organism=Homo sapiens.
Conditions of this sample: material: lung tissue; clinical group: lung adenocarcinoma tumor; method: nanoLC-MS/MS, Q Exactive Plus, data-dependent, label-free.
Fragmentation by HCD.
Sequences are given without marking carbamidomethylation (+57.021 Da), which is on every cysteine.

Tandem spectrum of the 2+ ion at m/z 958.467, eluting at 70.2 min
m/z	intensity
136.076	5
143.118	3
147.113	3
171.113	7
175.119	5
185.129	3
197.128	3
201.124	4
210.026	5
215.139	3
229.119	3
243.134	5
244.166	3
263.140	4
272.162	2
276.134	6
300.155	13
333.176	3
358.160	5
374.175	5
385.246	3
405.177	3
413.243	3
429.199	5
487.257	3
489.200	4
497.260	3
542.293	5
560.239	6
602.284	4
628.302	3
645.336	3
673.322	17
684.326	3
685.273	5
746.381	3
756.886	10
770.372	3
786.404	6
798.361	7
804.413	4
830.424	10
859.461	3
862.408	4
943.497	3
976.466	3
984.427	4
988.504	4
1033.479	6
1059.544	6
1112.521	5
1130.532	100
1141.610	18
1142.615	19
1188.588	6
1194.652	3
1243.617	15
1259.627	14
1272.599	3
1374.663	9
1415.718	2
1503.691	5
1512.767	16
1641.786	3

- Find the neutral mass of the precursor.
  1914.919 Da, i.e. (m/z − 1.00728) × 2.

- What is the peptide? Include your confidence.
    LADLEMLPGGDQTEIGEK, probability 99%

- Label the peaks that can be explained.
  - 147.113: y1
- 333.176: y3
- 804.413: y7
- 976.466: y9
- 1033.479: y10
- 1130.532: y11
- 1243.617: y12
- 1374.663: y13
- 1503.691: y14
- 185.129: b2
- 300.155: b3
- 413.243: b4
- 673.322: b6
- 786.404: b7
- 1112.521: b11
- 272.162: a3
- 385.246: a4
- 143.118: int. IG-28
- 171.113: int. IG
- 201.124: int. DL-28
- 215.139: int. LE-28
- 229.119: int. DL
- 243.134: int. LE
- 358.160: int. DLE
- 374.175: int. LEM
- 429.199: int. ADLE
- 487.257: int. LEML
- 489.200: int. DLEM